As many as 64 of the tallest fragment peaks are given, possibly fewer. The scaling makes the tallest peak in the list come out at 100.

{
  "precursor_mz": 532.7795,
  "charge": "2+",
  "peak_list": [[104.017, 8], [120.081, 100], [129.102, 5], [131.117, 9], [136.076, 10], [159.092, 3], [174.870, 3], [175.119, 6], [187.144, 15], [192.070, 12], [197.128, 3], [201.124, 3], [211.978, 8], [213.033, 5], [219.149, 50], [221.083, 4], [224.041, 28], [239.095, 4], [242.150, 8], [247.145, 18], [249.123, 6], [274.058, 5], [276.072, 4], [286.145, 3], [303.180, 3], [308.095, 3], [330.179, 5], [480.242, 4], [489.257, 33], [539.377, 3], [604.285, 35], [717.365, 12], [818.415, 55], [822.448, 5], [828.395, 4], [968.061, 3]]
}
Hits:
1) VFTIDWAGR | 0.99
Formula: C50H73N13O13
Monoisotopic mass: 1063.5451 Da
Precursor error: -0.6 ppm
Share of listed intensity explained: 67%
Protein's organism: Bacillus subtilis
Neutral mass: 1063.544 Da
Cleavage: one end was not made by the enzyme
Order not shown by the fragments: V1-F2, A7-G8
Assigned peaks: 120.081 imm(F), 159.092 imm(W), 175.119 y1, 219.149 a2, 247.145 b2, 249.123 internal-FT, 303.180 y3, 330.179 b3-H2O, 489.257 y4, 604.285 y5, 717.365 y6, 818.415 y7

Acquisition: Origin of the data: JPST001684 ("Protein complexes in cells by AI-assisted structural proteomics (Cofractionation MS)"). Sample organism: Bacillus subtilis subsp. subtilis str. 168. Peptides were produced with trypsin as the protease. Data were collected on Q Exactive.